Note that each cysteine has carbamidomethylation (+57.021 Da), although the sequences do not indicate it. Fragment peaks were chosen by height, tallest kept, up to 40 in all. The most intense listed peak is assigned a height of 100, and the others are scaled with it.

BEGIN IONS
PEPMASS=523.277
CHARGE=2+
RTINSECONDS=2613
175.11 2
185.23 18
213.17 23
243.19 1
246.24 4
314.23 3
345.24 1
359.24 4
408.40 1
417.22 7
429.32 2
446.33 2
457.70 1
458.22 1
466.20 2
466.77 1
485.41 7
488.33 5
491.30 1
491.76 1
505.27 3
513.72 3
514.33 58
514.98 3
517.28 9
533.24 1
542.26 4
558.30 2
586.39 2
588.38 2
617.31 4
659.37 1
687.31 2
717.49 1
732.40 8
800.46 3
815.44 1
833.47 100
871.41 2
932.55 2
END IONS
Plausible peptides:
1. LVTDEEIAR (0.99)
Elemental formula: C44H76N12O17; Monoisotopic mass: 1044.5451 Da; Backbone bonds with an ion: 8 of 8; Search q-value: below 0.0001; Organism: Prymnesium parvum; Precursor neutral mass: 1044.539 Da
Assigned peaks: {"y1": 175.11, "a2": 185.23, "b2": 213.17, "y2": 246.24, "b3": 314.23, "y3": 359.24, "y7++": 417.22, "b4": 429.32, "y4": 488.33, "p-H2O++": 514.33, "b5": 558.30, "y5": 617.31, "b6": 687.31, "y6": 732.40, "b7": 800.46, "y7-H2O": 815.44, "y7": 833.47, "b8": 871.41, "y8": 932.55}

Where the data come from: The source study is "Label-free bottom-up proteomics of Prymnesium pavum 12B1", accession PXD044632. Organism of origin: Prymnesium parvum. Sample conditions: strain: 12B1; material: lyophilized cell pellet; extract: tryptic peptides (urea/SDS lysate). Proteolytic enzyme: trypsin. How were the spectra acquired? On Orbitrap Fusion, using CID. The fragment scans are low resolution (about ±0.5 m/z).